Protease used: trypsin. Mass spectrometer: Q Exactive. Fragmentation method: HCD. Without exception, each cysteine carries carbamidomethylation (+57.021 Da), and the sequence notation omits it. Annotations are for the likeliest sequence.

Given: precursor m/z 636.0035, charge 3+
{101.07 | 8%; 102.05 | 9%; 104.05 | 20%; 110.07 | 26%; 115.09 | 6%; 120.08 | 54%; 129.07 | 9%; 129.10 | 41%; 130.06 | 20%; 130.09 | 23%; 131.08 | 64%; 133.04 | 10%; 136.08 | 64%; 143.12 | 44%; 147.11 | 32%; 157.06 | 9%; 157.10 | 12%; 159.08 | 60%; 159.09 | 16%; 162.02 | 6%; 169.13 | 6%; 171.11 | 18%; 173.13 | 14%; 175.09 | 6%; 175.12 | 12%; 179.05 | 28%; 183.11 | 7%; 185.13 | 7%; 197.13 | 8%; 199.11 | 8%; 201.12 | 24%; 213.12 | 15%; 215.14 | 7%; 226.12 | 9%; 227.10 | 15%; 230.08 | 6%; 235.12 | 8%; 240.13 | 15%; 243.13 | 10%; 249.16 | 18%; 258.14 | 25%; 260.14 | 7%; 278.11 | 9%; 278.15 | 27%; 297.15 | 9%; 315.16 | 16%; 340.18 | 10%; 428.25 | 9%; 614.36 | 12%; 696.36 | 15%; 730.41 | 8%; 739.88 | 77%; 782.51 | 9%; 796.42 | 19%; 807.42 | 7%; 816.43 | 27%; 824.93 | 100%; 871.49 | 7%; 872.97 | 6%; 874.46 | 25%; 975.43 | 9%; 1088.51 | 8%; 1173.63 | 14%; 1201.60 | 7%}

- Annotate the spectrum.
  {"147.11": "y1", "278.15": "y2", "730.41": "y6", "696.36": "y12++", "739.88": "y13++", "796.42": "y14++", "824.93": "y15++", "874.46": "y16++", "159.08": "b2", "258.14": "b3", "315.16": "b4", "428.25": "b5", "129.10": "y1-H2O", "130.09": "y1-NH3", "260.14": "y2-H2O", "240.13": "b3-H2O", "297.15": "b4-H2O", "131.08": "a2", "143.12": "AV-CO internal", "157.10": "VG internal", "171.11": "AV internal", "173.13": "IS-CO internal", "183.11": "IS-H2O internal", "199.11": "PE-CO internal", "201.12": "IS internal", "215.14": "EL-CO internal", "227.10": "PE internal", "243.13": "EL internal", "340.18": "PEL internal", "102.05": "E immonium", "104.05": "M immonium"}

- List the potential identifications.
  SAVGISSMGVMRPELIMK (confident)

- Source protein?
  V-type proton ATPase proteolipid subunit (Bm6434, A0A0K0JN52), residues 40 to 57.

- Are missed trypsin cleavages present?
  Count: 0.

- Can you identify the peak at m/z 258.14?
  m/z 258.14 is assigned as b3, that is, the first 3 residues (SAV), charge 1+.